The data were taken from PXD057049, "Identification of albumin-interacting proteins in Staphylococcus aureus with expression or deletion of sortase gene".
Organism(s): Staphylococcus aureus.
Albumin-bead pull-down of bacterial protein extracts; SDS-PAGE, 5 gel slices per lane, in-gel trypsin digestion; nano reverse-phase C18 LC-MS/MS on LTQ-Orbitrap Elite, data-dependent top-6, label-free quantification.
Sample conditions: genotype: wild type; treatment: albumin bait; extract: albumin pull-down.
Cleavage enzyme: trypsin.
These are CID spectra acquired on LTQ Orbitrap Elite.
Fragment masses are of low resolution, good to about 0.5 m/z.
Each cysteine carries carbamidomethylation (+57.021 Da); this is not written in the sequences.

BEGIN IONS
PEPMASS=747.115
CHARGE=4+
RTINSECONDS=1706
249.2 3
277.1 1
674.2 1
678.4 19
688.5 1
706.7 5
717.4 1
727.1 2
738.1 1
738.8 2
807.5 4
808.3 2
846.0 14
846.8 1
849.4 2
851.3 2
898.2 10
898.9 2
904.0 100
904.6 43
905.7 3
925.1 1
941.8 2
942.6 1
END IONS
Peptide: YICENQD[+14.0157]SISSKLKECCEKPLLEK
Probability: 15%
Competing matches: YICE[+14.0157]NQDSISSKLKECCEKPLLEK (10%)
Too few site-determining ions to place the modification firmly.
Fragment matches (best match): 249.2 [a2] | 807.5 [y20^3] | 904.0 [y22^3 or b22^3]